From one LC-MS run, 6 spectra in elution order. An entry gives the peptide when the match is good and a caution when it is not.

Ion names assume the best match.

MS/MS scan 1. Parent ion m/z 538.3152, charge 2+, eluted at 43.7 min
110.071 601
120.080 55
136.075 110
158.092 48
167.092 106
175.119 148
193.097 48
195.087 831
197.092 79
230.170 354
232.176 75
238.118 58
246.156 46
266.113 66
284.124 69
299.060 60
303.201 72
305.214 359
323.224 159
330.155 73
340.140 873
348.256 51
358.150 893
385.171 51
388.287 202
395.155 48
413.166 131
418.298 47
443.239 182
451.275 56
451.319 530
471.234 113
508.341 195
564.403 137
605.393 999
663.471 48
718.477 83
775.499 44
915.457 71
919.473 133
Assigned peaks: 451.32 (y1 +K[TMTpro]) | 508.34 (y2 +G) | 605.39 (y3 +P) | 718.48 (y4 +I) | 195.09 (b2 +HG) | 358.15 (b3 +Y) | 471.23 (b4 +I) | 340.14 (b3-H2O) | 167.09 (a2) | 330.16 (a3) | 443.24 (a4) | 110.07 (imm. H) | 136.08 (imm. Y) | 305.21 (intact tag)
ID: HGYIPGK[TMTpro] 98%

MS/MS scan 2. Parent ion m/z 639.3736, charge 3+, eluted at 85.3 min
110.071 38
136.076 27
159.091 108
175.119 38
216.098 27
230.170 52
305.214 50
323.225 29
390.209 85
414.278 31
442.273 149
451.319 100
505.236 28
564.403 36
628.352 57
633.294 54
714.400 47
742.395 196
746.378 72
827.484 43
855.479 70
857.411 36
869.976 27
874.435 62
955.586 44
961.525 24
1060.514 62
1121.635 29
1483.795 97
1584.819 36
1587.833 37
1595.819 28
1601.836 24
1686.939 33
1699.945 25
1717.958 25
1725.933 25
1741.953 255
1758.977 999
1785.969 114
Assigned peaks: none made
ID: no confident match

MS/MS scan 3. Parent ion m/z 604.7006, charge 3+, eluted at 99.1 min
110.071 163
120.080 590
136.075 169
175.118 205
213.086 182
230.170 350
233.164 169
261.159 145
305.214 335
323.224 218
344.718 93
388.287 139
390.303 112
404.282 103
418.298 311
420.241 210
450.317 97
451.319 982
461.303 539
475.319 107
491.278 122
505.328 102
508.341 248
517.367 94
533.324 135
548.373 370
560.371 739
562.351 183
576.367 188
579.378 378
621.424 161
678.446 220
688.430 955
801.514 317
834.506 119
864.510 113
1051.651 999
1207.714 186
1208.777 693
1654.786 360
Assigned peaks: 451.32 (y1 +K[TMTpro]) | 579.38 (y2 +Q) | 678.45 (y3 +V) | 864.51 (y5 +N[Deamidated]A) | 461.30 (b2 +[TMTpro]-GV) | 560.37 (b3 +V) | 688.43 (b4 +Q) | 801.51 (b5 +L) | 562.35 (y2-NH3) | 233.16 (internal LF-CO) | 261.16 (internal LF) | 120.08 (imm. F) | 305.21 (intact tag)
ID: [TMTpro]-GVVQLFN[Deamidated]AVQK[TMTpro] 98%

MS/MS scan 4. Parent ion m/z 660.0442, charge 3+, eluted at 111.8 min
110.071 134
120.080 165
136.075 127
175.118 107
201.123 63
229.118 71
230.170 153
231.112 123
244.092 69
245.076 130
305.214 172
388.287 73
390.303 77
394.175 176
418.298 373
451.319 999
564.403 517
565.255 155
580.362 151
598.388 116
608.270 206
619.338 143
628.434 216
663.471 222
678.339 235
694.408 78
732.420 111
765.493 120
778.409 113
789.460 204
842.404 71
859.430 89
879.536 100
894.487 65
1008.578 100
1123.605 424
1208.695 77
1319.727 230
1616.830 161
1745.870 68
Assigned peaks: 451.32 (y1 +K[TMTpro]) | 564.40 (y2 +L) | 663.47 (y3 +V) | 859.43 (b8) | 842.40 (b8-NH3) | 244.09 (internal DGA) | 120.08 (imm. F) | 305.21 (intact tag)
ID: IFQNLDGALDEVVLK[TMTpro] 90%

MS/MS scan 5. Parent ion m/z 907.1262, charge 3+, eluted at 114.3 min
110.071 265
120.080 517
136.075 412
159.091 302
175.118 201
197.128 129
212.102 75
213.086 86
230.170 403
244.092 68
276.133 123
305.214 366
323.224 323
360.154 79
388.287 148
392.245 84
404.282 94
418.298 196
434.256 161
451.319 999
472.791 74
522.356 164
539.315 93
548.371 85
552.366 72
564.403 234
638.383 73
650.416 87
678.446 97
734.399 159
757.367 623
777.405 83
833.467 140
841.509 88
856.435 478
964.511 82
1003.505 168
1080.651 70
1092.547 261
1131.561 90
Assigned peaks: 451.32 (y1 +K[TMTpro]) | 522.36 (y2 +A) | 650.42 (y3 +Q) | 392.25 (b1 +[TMTpro]-S) | 734.40 (b4 +VNE) | 833.47 (b5 +V) | 964.51 (b6 +M) | 159.09 (imm. W) | 305.21 (intact tag)
ID: [TMTpro]-SVNEVMEWMNNVM[Oxidation]NAQAK[TMTpro] 50% or [TMTpro]-SVNEVMEWM[Oxidation]NNVMNAQAK[TMTpro] 15%
Same sequence; the site is what is uncertain.

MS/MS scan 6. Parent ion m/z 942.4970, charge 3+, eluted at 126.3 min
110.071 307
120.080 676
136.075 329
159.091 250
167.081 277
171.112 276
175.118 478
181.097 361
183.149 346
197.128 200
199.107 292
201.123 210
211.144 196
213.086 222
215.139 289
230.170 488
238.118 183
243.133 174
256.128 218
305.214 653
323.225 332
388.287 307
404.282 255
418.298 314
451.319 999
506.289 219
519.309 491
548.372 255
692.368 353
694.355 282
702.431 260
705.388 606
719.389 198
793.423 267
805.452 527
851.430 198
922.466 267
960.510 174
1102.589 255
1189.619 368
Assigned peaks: 175.12 (y1 +R) | 702.43 (y6) | 1102.59 (y10) | 1189.62 (y11 +S) | 506.29 (b2 +[TMTpro]-NS) | 692.37 (b3 +W) | 805.45 (b4 +L) | 159.09 (imm. W) | 305.21 (intact tag)
ID: [TMTpro]-NSWLQEC[Carbamidomethyl]VLSLSPTSDLMVIAR picked at isotope +2 90%

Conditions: Taxon: Mus musculus. Recorded for this sample: material: chondrocytes; extract: total protein (unenriched); fraction: 02. The protein sample was treated with trypsin for digestion. Source instrument: Orbitrap Fusion Lumos.